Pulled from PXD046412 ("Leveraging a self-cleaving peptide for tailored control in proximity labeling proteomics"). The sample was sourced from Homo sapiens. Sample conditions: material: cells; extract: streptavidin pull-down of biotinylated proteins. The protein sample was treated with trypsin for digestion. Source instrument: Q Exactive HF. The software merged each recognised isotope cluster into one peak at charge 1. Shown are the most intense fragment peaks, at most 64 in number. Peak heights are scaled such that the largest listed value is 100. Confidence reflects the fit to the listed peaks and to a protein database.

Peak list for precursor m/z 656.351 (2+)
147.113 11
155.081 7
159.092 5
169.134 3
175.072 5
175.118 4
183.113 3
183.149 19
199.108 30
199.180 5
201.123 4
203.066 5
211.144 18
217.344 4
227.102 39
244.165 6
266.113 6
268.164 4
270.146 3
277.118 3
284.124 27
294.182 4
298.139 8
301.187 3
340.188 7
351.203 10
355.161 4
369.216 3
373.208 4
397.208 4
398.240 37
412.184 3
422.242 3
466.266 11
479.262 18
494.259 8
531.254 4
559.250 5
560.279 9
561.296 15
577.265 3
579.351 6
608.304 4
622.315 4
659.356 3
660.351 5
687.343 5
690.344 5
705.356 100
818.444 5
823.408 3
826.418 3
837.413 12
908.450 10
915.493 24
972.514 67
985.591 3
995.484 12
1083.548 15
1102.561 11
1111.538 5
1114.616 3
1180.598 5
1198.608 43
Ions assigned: 147.113 is y1, 155.081 is internal-GP, 183.149 is a2, 199.108 is internal-PE-CO, 211.144 is b2, 227.102 is internal-PE, 266.113 is internal-PEG-H2O, 268.164 is internal-GPL, 284.124 is internal-PEG, 294.182 is y2, 340.188 is b3, 351.203 is y3, 355.161 is internal-PEGA, 369.216 is a4, 397.208 is b4, 412.184 is internal-PEGAG, 422.242 is y4, 466.266 is a5, 479.262 is y5, 494.259 is b5, 559.250 is internal-PEGAGF, 608.304 is y6, 687.343 is y7-H2O, 705.356 is y7, 818.444 is y8, 915.493 is y9, 972.514 is y10, 1083.548 is y11-H2O, 1180.598 is y12-H2O, 1198.608 is y12
Candidates, best first:
1. LPEGPLPEGAGFK | 0.99
Modified residues: none | Formula: C61H94N14O18 | Calculated mass: 1310.6871 Da | Share of listed intensity explained: 70% | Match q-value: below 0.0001 | Species: Homo sapiens | Precursor neutral mass: 1310.687 Da